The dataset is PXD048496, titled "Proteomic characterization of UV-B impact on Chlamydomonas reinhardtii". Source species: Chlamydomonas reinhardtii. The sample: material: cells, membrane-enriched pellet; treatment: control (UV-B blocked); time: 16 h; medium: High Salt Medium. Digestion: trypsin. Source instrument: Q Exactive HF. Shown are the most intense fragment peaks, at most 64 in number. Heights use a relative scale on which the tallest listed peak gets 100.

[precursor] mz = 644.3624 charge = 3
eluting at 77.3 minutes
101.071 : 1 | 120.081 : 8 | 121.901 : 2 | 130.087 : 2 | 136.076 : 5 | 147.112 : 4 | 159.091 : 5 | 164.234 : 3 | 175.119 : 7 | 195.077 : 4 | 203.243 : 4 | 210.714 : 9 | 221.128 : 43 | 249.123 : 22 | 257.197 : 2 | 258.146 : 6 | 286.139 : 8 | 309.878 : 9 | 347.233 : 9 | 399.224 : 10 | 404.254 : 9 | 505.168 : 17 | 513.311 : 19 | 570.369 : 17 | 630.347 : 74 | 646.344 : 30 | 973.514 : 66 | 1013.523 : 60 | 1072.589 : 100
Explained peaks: y1 147.112, y3 404.254, y5 630.347, y8 973.514, y9 1072.589, b2 249.123, y1-NH3 130.087, y2-H2O 258.146, a2 221.128, int(ADV) 286.139, int(LADV) 399.224, imm(F) 120.081
ID: TFLLADVVVTEIPEKEK
P(correct): 90%
Molecular formula: C89H147N19O28 | Explained intensity: 64% | Bond coverage: 6 of 16 | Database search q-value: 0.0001 | Observed mass: 1930.065 Da | Stretches of unproven order: T1-F2, L3-V8, T10-I12, P13-E14, K15-E16